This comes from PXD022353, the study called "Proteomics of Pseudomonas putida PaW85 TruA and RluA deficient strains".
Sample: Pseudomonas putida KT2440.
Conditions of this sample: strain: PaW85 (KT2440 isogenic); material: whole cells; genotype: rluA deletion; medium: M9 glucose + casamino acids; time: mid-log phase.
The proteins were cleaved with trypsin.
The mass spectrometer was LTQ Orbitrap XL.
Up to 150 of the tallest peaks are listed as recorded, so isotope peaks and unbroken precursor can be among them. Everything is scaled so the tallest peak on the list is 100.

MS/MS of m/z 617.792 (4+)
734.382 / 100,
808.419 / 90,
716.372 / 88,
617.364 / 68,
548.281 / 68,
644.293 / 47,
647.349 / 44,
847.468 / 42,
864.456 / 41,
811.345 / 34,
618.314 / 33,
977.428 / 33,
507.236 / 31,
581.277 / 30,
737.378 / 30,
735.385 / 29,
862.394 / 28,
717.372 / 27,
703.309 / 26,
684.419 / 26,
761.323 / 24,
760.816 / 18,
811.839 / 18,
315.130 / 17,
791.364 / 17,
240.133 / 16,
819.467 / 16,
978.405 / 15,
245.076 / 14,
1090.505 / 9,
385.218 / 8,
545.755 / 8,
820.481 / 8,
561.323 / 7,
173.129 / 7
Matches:
* RVEYVSITDDEALDAFHATC[+57.0215]R, probability 50%
* RVEYVSITDDEAIDAFHATC[+57.0215]R, probability 50%
Leucine and isoleucine cannot be told apart here.
Precursor neutral mass: 2467.139 Da
Peak labels (first sequence): {"245.076": "internal DE", "385.218": "b3", "507.236": "y4", "545.755": "y9 2+", "548.281": "b4", "581.277": "y10 2+", "644.293": "y5", "647.349": "b5", "703.309": "y12 2+", "716.372": "b6-H2O", "717.372": "b6-H2O isotope", "734.382": "b6", "735.385": "b6 isotope", "760.816": "y13 2+", "761.323": "y13 2+ isotope", "791.364": "y6", "811.345": "y14 2+", "819.467": "a7", "847.468": "b7", "862.394": "y7", "977.428": "y8", "1090.505": "y9"}